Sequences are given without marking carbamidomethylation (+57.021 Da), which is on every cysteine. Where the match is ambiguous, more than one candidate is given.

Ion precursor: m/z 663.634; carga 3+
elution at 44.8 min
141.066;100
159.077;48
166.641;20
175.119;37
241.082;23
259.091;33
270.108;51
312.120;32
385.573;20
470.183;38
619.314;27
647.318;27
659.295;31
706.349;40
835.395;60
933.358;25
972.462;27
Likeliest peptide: GTEEAALSSGNHESASAQSR, strong
Modified residues: none | Elemental formula: C77H125N27O35 | Monoisotopic mass: 1987.8831 Da | Share of listed intensity explained: 81% | Cleavages seen: 7 of 19 | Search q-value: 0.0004 | Protein match: Uncharacterized protein (LtaPh_1612200, A0A640KCQ4) | Protein's organism: Leishmania tarentolae | Observed mass: 1987.880 Da | Order taken from the database: G1-T2, E3-L7, S8-N11, A15-S19
What each peak is: 141.066 b2-H2O, 159.077 b2, 175.119 y1, 241.082 internal EE-H2O, 259.091 internal EE, 270.108 b3-H2O, 470.183 b5-H2O, 619.314 y6, 659.295 y13++, 706.349 y7, 835.395 y8, 972.462 y9

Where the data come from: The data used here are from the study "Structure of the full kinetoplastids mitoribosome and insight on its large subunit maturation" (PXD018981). The study's record names Leishmania tarentolae and Trypanosoma cruzi cruzi. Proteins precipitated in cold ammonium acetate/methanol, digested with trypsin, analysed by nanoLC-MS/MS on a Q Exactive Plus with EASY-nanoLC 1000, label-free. Proteolytic enzyme: trypsin. Precursor fragmentation: HCD.